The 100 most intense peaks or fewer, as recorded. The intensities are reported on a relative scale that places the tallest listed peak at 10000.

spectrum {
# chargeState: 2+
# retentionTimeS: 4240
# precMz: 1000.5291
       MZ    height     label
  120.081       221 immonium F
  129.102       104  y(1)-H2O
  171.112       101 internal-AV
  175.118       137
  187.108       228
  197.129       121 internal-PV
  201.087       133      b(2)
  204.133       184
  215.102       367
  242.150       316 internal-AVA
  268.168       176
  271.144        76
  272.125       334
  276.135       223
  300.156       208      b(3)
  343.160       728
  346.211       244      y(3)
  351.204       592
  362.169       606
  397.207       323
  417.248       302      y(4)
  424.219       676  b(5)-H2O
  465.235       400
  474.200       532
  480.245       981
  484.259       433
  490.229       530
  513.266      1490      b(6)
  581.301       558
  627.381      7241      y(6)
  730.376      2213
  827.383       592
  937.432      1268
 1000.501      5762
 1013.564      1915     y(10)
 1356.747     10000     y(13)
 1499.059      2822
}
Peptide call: EAVAAAMPVFGTEVPLAQAK - 90%
Calculated mass: 1999.0448 Da
Mass error: -0.6 ppm
Backbone bonds with an ion: 8 of 19
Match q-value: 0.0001
Protein: Alanine--tRNA ligase (CHLRE_02g143200v5, A0A2K3E3Y9)
Location: 864-883
Neutral mass: 1999.044 Da

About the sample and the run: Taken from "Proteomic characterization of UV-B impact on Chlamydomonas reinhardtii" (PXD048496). Taxon: Chlamydomonas reinhardtii. Cells disrupted with glass beads; membrane-enriched pellet solubilized in SDS/Laemmli, stacked in NuPAGE gel, in-gel trypsin digestion; nanoLC-MS/MS on a C18 column with 120-min gradient, Q Exactive HF, label-free. Conditions of this sample: material: cells, membrane-enriched pellet; treatment: control (UV-B blocked); time: 16 h; medium: High Salt Medium. Protease used: trypsin. Run on Q Exactive HF.